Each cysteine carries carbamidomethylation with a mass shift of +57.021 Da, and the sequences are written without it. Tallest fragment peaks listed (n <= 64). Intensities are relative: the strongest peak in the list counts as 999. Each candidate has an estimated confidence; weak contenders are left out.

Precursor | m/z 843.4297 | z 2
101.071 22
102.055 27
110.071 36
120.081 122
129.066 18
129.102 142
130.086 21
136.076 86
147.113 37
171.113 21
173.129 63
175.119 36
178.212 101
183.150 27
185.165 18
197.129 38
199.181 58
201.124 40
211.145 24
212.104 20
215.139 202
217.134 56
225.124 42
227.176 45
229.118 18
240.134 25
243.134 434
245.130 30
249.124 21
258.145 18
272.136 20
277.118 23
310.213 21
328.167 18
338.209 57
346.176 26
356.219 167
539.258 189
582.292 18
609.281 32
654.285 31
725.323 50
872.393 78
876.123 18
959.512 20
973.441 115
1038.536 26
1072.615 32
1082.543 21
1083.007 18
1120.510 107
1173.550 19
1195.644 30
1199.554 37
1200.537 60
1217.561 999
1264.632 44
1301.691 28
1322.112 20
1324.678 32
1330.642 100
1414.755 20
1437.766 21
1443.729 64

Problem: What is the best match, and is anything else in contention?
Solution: EIILPFTFAN[Deamidated]SYNR, 99%

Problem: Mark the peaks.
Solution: y10 (1217.56) | b2 (243.13) | a2 (215.14) | y4 (539.26) | b3 (356.22) | immonium F (120.08) | y8 (973.44) | y9 (1120.51) | y11 (1330.64) | immonium Y (136.08) | y7 (872.39) | y12 (1443.73) | y10-NH3 (1200.54) | int(II-CO) (199.18) | b3-H2O (338.21) | int(PF-CO) (217.13) | y6 (725.32) | int(II) (227.18) | b2-H2O (225.12) | y10-H2O (1199.55) | y1 (175.12) | y10++ (609.28) | y5 (654.29) | int(PF) (245.13) | int(LP-CO) (183.15) | a1 (102.06) | int(PFT) (346.18) | int(LP) (211.15) | int(FT) (249.12) | y2-NH3 (272.14) | int(PFT-H2O) (328.17)

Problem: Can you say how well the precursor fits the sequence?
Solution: Taking 843.4303 as the calculated m/z, the error equals -0.7 ppm.

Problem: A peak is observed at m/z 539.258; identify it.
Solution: Ion y4 is the peak at m/z 539.258: the last 4 residues (SYNR), charge 1+.